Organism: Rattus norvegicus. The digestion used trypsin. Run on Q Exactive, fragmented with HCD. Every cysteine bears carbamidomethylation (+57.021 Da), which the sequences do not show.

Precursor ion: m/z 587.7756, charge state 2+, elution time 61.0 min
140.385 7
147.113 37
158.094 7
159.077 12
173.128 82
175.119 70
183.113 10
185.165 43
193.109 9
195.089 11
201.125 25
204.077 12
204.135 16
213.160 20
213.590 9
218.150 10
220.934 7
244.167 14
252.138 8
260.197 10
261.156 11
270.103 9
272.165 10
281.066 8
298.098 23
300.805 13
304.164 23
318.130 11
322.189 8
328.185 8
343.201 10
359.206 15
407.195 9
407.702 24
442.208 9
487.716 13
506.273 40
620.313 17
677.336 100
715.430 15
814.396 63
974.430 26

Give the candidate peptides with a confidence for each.
SLCHGNPSFR
Chance of being right: 99%
Next best: none found

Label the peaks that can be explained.
158.094 → y1-NH3
173.128 → a2
175.119 → y1
183.113 → b2-H2O
195.089 → int. HG
201.125 → b2
270.103 → int. CH-CO
298.098 → int. CH
322.189 → y2
407.702 → y7(2+)
487.716 → y8(2+)
506.273 → y4
620.313 → y5
677.336 → y6
814.396 → y7
974.430 → y8